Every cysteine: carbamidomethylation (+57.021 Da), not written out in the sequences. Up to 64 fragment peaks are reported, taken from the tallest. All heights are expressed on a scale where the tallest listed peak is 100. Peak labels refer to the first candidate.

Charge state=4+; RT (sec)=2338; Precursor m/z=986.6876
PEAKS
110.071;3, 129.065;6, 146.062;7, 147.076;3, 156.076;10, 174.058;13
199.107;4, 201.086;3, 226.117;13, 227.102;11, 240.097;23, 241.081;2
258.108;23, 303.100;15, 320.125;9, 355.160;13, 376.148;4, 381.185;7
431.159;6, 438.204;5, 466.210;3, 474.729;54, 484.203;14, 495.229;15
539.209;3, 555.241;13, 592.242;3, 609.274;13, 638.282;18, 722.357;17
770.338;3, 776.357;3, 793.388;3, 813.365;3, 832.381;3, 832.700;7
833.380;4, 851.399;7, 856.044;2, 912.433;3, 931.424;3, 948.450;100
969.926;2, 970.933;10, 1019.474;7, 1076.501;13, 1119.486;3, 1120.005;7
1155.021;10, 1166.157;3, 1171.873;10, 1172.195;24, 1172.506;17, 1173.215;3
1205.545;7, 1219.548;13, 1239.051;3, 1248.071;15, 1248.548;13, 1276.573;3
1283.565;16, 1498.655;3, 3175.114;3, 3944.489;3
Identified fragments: 156.076 [y1 +H], 381.185 [y3 +PQ], 438.204 [y4 +G], 495.229 [y5 +G], 609.274 [y6 +N], 722.357 [y7 +L], 851.399 [y8 +E], 948.450 [y9 +P], 474.729 [y9(2+)], 1019.474 [y10 +A], 1076.501 [y11 +G], 1205.545 [y12 +E], 1276.573 [y13 +A], 1171.873 [y32(3+)], 174.058 [b1 +[Acetyl]-M], 303.100 [b2 +E], 431.159 [b3 +Q], 1498.655 [b26(2+)], 592.242 [y6-NH3], 833.380 [y8-H2O], 931.424 [y9-NH3], 466.210 [y9-NH3(2+)], 146.062 [a1], 129.065 [int GA], 199.107 [int PE-CO], 201.086 [int EA], 226.117 [int QP], 227.102 [int PE], 240.097 [int EQ-H2O], 258.108 [int EQ], 355.160 [int EQP], 484.203 [int PQEE], 555.241 [int PQEEA], 110.071 [Imm-H]
ID: [Acetyl]-MEQPQEEAPEVREEEEKEEVAEAEGAPELNGGPQH
Chance of being right: 90%
Not ruled out: none in contention
Mods: acetylation on the N-terminus; Chemical formula: C163H251N45O67S; Calculated mass: 3942.7338 Da; Precursor error: -3.2 ppm; Bond coverage: 15 of 34; Source protein: Peroxisome proliferator-activated receptor delta (PPARD, Q03181); Neutral mass: 3942.721 Da; Order not shown by the fragments: P4-E22, P33-Q34

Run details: The specimen is from Homo sapiens. Peptides were fragmented with HCD.